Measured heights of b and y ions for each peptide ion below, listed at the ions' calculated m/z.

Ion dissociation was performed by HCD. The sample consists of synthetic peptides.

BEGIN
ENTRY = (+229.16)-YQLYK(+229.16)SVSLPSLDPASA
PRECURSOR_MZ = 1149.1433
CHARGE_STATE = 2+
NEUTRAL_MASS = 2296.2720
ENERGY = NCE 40
#MZ, I, label
177.087, 150, y2
248.124, 70, y3
345.177, 350, y4
393.234, 440, b1
460.204, 30, y5
521.292, 639, b2
634.376, 420, b3
714.419, 999, b8++
770.961, 270, b9++
797.440, 300, b4
819.487, 30, b10++
863.003, 70, b11++
977.059, 70, b13++
1154.697, 200, b5
1241.729, 160, b6
1340.798, 90, b7
1427.830, 120, b8
1540.914, 30, b9
END

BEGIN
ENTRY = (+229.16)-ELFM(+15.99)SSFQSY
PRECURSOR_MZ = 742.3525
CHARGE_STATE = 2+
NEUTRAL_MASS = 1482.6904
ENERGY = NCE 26
#MZ, I, label
182.081, 250, y1
269.113, 400, y2
359.213, 70, b1
397.172, 80, y3
619.365, 310, b3
766.401, 410, b4
853.433, 330, b5
940.465, 999, b6
1087.533, 809, b7
1215.592, 569, b8
END

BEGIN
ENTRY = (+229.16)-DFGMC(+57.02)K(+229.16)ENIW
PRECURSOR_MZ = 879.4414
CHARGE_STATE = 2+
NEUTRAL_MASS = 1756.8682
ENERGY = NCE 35
#MZ, I, label
205.097, 30, y1
318.181, 10, y2
345.197, 390, b1
492.266, 90, b2
549.287, 90, b3
599.312, 100, b6++
663.833, 290, b7++
680.328, 80, b4
707.346, 100, y9++
720.854, 999, b8++
777.396, 370, b9++
840.358, 50, b5
918.525, 40, y5
1078.555, 40, y6
1209.596, 30, y7
1266.617, 60, y8
1326.659, 10, b7
1413.686, 60, y9
END

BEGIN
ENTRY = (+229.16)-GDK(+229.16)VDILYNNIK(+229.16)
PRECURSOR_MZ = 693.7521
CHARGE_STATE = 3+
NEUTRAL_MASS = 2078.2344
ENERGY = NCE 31
#MZ, I, label
376.276, 190, y1
380.242, 10, b3++
402.219, 70, b2
429.776, 30, b4++
487.290, 999, b5++
489.360, 90, y2
543.832, 250, b6++
600.374, 490, b7++
603.403, 110, y3
681.905, 280, b8++
717.446, 200, y4
738.927, 160, b9++
795.948, 200, b10++
839.519, 100, y10++
852.490, 100, b11++
880.509, 200, y5
973.572, 30, b5
993.593, 80, y6
1086.656, 30, b6
1106.677, 220, y7
1199.740, 30, b7
1221.704, 30, y8
1362.803, 10, b8
END

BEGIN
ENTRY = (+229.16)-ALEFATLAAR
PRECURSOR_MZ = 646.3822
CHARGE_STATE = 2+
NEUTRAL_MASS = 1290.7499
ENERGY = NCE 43
#MZ, I, label
175.119, 999, y1
246.156, 120, y2
301.207, 699, b1
317.193, 120, y3
414.291, 310, b2
430.277, 120, y4
531.325, 60, y5
543.334, 789, b3
602.362, 100, y6
690.402, 539, b4
749.430, 280, y7
761.440, 480, b5
862.487, 430, b6
878.473, 160, y8
975.571, 60, b7
991.557, 160, y9
1046.608, 30, b8
END

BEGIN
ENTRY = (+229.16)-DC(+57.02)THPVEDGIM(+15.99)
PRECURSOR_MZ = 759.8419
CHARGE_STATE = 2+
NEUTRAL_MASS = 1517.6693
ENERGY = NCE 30
#MZ, I, label
166.053, 280, y1
279.137, 60, y2
336.159, 50, y3
345.197, 60, b1
420.697, 100, b5++
451.186, 40, y4
470.231, 310, b6++
505.228, 40, b2
534.753, 280, b7++
580.228, 40, y5
592.266, 450, b8++
606.275, 170, b3
620.777, 999, b9++
677.319, 280, b10++
743.334, 729, b4
776.349, 120, y7
840.387, 20, b5
939.456, 90, b6
1068.498, 60, b7
1183.525, 50, b8
1240.547, 40, b9
1353.631, 20, b10
END